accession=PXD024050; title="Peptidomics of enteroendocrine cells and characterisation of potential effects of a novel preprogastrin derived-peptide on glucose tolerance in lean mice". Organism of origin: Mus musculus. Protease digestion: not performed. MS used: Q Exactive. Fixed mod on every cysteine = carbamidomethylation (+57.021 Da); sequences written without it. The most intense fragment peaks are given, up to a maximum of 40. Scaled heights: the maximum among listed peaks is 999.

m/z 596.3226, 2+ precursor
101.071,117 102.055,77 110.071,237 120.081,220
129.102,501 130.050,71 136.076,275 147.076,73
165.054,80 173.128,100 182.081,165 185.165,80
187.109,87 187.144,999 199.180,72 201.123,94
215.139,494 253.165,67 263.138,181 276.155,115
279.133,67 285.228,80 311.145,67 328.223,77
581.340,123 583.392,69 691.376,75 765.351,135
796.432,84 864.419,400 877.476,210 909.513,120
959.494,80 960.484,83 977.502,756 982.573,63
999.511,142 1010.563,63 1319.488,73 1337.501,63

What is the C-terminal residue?
Y, tyrosine.

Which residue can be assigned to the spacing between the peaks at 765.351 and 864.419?
The observed gap, 99.068, agrees with the residue mass of valine (V), 99.068.

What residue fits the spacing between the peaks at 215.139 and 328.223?
The observed gap, 113.084, agrees with the residue mass of leucine or isoleucine (L/I), 113.084.

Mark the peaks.
a2+ = 187.144, y8+ = 977.502, b2+ = 215.139, y7+ = 864.419, Y immonium = 136.076, y1+ = 182.081, y6+ = 765.351, b8+ = 909.513, y8-NH3+ = 960.484, y8-H2O+ = 959.494, b3+ = 328.223, b5+ = 583.392, b9+ = 1010.563, a9+ = 982.573

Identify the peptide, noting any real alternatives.
TLIVRPDNTY (99%)

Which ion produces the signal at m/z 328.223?
m/z 328.223 is identified as b3+, representing the first 3 residues (TLI), charge 1+.